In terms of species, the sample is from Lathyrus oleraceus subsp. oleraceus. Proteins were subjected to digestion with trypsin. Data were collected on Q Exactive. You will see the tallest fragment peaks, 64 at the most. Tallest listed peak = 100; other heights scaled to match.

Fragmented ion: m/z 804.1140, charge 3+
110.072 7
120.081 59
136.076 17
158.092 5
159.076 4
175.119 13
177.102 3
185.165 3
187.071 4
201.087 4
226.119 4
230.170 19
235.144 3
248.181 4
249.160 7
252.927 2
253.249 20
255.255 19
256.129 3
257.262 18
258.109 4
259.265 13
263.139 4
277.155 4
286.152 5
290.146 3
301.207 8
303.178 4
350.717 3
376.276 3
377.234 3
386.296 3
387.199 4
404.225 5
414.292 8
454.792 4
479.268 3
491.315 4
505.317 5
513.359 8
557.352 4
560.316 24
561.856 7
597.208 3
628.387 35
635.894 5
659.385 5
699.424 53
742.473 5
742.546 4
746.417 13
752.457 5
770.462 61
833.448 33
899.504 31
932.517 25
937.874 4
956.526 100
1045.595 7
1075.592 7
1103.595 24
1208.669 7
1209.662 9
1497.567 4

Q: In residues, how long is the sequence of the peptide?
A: The peptide has 22 residues.

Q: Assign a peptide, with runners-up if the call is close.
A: [+229.1629]-AIVDAAEGFVYLVSSVGVTGAR
Certainty: 99%

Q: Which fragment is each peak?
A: y1 at 175.119, y3 at 303.178, y4 at 404.225, y6 at 560.316, y7 at 659.385, y8 at 746.417, y9 at 833.448, y10 at 932.517, y11 at 1045.595, y12 at 1208.669, b1 at 301.207, b2 at 414.292, b3 at 513.359, b4 at 628.387, b5 at 699.424, b6 at 770.462, b7 at 899.504, b8 at 956.526, b9 at 1103.595, y1-NH3 at 158.092, y3-NH3 at 286.152, y4-NH3 at 387.199, b6-H2O at 752.457, a2 at 386.296, a9 at 1075.592, int TG at 159.076, int DA at 187.071, int AE at 201.087, int VY-CO at 235.144, int YL-CO at 249.160, int DAA at 258.109, int VY at 263.139, int YL at 277.155, imm. F at 120.081, imm. Y at 136.076, tag ion at 230.170, y12 iso1 at 1209.662

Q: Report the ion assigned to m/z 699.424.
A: mz=699.424; ion=b5; description=the first 5 residues (AIVDA), charge 1+

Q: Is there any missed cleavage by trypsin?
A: Count: 0.

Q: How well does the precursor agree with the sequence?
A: The calculated m/z is 804.1108, so the error is +3.9 ppm.